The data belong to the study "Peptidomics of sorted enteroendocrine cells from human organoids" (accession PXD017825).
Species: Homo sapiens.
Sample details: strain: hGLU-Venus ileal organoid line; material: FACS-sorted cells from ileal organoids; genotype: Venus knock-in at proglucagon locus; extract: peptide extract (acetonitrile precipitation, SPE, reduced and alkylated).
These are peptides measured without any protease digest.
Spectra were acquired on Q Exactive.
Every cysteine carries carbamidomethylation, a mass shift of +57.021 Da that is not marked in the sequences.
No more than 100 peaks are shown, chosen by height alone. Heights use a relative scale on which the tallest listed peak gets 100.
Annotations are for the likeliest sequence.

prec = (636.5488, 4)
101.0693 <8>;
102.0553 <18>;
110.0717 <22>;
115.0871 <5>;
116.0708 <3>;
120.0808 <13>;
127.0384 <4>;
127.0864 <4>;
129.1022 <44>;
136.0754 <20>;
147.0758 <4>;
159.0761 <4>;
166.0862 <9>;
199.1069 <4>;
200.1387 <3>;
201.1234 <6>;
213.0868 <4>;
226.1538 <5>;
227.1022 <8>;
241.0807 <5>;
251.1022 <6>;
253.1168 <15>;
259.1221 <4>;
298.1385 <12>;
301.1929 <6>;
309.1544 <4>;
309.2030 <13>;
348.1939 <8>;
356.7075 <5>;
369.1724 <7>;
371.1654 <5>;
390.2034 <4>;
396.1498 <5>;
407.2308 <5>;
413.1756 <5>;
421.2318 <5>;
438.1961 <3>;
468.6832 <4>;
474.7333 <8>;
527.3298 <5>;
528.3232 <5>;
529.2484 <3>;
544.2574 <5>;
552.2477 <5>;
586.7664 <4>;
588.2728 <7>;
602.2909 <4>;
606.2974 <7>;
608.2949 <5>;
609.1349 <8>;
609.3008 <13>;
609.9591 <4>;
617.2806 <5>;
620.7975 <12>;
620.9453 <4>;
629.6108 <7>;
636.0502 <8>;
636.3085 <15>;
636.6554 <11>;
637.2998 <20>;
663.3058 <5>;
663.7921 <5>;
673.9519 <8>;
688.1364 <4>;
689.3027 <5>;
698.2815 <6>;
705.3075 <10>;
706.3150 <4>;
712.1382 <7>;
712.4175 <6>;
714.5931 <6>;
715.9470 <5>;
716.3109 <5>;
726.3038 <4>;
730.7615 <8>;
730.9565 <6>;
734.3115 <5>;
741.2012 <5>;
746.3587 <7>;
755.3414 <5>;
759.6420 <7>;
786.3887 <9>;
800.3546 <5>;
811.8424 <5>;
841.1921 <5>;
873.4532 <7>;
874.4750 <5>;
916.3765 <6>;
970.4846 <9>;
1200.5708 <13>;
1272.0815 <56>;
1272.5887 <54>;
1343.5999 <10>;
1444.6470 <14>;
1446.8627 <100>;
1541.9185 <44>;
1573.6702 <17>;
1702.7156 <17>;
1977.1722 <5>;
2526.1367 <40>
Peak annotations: 1272.0815 [precursor 2+], 1272.5887 [precursor 2+ isotope], 102.0553 [imm. E], 1573.6702 [y(13)], 1702.7156 [y(14)], 253.1168 [y(2)], 1444.6470 [y(12)], 1200.5708 [y(10)], 120.0808 [imm. F], 1343.5999 [b(11)], 166.0862 [y(1)], 970.4846 [b(8)], 348.1939 [y(3)-H2O], 101.0693 [imm. Q], 712.4175 [b(6)], 916.3765 [y(15) 2+], 527.3298 [b(4)], 663.7921 [b(11)-NH3 2+], 663.3058 [b(11)-H2O 2+], 421.2318 [b(7) 2+], 356.7075 [b(6) 2+]
Likeliest peptide: KRLEGQEEEEDNRDSSM[+15.9949]KLSF
Certainty: fairly high
Modified residues: oxidation on M17; Molecular formula: C103H167N31O42S; Precursor mass error: +2.2 ppm; Bond coverage: 8 of 20; Measured neutral mass: 2542.166 Da; Order not shown by the fragments: K1-E4, G5-Q6, E10-D11, N12-L19